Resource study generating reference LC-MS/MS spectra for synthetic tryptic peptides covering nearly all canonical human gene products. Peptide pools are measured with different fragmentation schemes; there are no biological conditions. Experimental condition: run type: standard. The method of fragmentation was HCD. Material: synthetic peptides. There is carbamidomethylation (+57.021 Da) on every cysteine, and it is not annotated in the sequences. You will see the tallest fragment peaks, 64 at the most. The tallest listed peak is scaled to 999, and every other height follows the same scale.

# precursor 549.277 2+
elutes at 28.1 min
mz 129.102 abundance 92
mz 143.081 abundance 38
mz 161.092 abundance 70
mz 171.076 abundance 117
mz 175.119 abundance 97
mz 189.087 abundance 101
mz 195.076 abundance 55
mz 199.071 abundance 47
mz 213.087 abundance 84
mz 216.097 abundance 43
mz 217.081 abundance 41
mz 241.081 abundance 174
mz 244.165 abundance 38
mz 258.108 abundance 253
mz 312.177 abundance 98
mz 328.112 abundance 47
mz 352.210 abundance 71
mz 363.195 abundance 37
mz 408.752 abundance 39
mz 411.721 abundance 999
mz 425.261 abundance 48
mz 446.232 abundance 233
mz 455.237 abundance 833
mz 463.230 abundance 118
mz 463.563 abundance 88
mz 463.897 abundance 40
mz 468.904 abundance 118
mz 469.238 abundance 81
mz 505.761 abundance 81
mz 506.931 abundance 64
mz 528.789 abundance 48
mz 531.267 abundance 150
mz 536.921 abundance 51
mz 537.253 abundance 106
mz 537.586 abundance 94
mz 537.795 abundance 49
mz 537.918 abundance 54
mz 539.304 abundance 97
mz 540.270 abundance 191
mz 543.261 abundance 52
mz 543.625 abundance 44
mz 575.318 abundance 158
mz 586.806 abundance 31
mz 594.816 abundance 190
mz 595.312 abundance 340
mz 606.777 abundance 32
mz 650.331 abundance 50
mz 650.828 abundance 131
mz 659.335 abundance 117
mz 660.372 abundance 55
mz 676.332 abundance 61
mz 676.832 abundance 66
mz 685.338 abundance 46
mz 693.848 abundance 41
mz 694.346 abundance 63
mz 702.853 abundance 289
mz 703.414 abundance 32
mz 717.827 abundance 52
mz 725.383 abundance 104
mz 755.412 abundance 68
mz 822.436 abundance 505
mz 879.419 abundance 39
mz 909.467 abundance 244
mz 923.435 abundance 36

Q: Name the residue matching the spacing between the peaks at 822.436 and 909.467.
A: The spacing comes out at 87.031. That corresponds to serine (S), residue mass 87.032.

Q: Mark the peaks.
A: y1 (175.119); y2 (312.177); y3 (425.261); y4 (539.304); y5 (725.383); y5++ (363.195); y6 (822.436); y6++ (411.721); y7 (909.467); y7++ (455.237); y8++ (505.761); b2 (189.087); b8 (923.435); y7-H2O++ (446.232); b2-H2O (171.076); b3-H2O (258.108); a2 (161.092); p-H2O++ (540.270)

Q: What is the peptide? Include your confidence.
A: STSPWNLHR
P(correct): 0.99

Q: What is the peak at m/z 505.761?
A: m/z 505.761: y8++, the last 8 residues (TSPWNLHR), charge 2+.

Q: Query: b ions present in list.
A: b2 and b8.

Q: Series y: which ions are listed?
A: y1, y2, y3, y4, y5, y6, y7 and y8.

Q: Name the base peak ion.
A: The peak at m/z 411.721 comes from y6++, that is, the last 6 residues (PWNLHR), charge 2+.